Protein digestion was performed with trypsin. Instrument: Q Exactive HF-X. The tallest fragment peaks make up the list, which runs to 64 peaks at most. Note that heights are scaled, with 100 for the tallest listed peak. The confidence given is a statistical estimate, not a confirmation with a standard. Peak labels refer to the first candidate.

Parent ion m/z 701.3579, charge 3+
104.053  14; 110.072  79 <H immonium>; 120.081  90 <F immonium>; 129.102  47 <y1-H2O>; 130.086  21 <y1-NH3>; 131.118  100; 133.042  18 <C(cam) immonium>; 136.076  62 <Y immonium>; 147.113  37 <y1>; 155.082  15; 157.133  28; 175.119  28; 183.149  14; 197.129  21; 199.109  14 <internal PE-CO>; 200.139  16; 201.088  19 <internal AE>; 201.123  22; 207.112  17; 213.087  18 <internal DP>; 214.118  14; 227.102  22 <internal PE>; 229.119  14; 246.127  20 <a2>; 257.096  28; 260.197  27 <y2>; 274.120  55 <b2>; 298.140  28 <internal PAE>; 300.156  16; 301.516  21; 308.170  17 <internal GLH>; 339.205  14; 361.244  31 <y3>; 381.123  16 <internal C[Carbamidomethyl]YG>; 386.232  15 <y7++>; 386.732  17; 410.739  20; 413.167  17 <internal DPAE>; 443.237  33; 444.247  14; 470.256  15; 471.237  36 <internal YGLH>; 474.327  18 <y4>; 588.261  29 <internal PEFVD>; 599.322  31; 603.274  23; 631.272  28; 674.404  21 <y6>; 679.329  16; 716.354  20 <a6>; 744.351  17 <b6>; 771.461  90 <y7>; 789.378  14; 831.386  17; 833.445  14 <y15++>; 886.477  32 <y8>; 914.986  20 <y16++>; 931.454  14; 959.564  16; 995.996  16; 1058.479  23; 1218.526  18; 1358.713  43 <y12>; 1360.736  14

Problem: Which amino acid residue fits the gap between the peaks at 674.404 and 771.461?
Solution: Spacing 97.057 -> proline (P), residue mass 97.053.

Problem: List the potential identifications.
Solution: LC[Carbamidomethyl]YGLHPEFVDPAEITLK
Certainty: confident

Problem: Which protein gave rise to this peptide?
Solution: Ribonucleoside-diphosphate reductase large subunit (DPMN_107121, A0A9D4QKL4, Dreissena polymorpha), residues 25 to 42.

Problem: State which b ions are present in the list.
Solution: b2 and b6.